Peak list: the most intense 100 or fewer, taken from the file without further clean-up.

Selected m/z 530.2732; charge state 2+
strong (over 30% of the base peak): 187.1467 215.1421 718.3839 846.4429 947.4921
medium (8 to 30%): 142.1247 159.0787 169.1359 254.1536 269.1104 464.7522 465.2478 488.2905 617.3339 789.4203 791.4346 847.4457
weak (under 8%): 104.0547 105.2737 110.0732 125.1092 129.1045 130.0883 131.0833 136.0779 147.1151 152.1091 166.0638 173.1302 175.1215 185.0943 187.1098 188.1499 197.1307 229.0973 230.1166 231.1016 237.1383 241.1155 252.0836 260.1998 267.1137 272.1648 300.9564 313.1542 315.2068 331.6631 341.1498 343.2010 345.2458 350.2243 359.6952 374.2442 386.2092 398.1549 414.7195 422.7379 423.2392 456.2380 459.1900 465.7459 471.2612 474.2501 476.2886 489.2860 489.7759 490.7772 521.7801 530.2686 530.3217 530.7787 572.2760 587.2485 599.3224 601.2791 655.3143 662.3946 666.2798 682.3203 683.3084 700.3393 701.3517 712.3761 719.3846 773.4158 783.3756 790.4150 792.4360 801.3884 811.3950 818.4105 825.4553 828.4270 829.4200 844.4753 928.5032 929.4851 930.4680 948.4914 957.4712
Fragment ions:
175.1215 → y1
476.2886 → y4
662.3946 → y6
791.4346 → y7
928.5032 → y8
464.7522 → y8(2+)
269.1104 → b2
398.1549 → b3
456.2380 → y8-NH3(2+)
241.1155 → a2
104.0547 → immonium M
110.0732 → immonium H
792.4360 → y7 M+1
Peptide call: MHESVSTIR [good, 90%]
Modified residues: none; Elemental formula: C43H74N14O15S; Theoretical neutral mass: 1058.5179 Da; Explained intensity: 10%; Backbone bonds with an ion: 5 of 8; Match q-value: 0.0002; Species: Carnobacterium maltaromaticum; Neutral mass: 1058.532 Da; Stretches of unproven order: S4-V5, S6-I8
Apparently also in the isolation window: ITGATENNLK, charge 2, m/z 530.79; its peaks: y1 147.1151, b2 215.1421, y2 260.1998, b3 272.1648, b4 343.2010, y3 374.2442, y4 488.2905, y5 617.3339, y6 718.3839, y7 789.4203, b8 801.3884, y8 846.4429, y9 947.4921

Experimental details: The sample: material: bacterial cells; medium: meat simulation medium; time: exponential growth phase. Digested with trypsin. Which instrument and fragmentation? Q Exactive HF-X and HCD.